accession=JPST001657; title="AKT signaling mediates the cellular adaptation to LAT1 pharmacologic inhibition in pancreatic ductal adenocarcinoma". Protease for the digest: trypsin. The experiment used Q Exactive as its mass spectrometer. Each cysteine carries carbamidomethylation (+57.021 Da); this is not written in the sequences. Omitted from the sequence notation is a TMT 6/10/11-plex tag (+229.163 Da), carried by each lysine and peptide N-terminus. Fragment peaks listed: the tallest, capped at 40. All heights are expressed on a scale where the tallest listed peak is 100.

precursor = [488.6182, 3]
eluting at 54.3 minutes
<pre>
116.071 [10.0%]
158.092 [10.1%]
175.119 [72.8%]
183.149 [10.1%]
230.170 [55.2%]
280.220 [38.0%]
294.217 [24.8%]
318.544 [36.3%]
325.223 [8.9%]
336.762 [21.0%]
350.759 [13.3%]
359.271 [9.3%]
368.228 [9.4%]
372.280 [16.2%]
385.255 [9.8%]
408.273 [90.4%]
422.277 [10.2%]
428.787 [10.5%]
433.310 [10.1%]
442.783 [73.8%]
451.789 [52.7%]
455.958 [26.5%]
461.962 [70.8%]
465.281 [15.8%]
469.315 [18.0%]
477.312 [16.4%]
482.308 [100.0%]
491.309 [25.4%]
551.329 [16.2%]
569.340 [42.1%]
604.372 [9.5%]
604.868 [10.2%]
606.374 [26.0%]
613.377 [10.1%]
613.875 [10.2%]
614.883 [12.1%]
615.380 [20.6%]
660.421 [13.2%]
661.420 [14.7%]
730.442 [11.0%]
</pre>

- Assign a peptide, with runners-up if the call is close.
  1. KIDS(ph)PPIR	99%

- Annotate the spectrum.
  158.092 (y1-NH3); 175.119 (y1); 230.170 (cleaved tag); 294.217 (b1²⁺); 350.759 (b2²⁺); 368.228 (y3-NH3); 385.255 (y3); 408.273 (b3²⁺); 442.783 (b4-H3PO4²⁺); 455.958 (precursor-H3PO4³⁺); 465.281 (y4-NH3); 482.308 (y4); 491.309 (b5-H3PO4²⁺); 551.329 (y5-H3PO4)

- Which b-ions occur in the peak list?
  b1, b2 and b3.

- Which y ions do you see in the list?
  y1, y3 and y4.

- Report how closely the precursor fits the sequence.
  The calculated value is m/z 488.6178, and the resulting error is +0.9 ppm.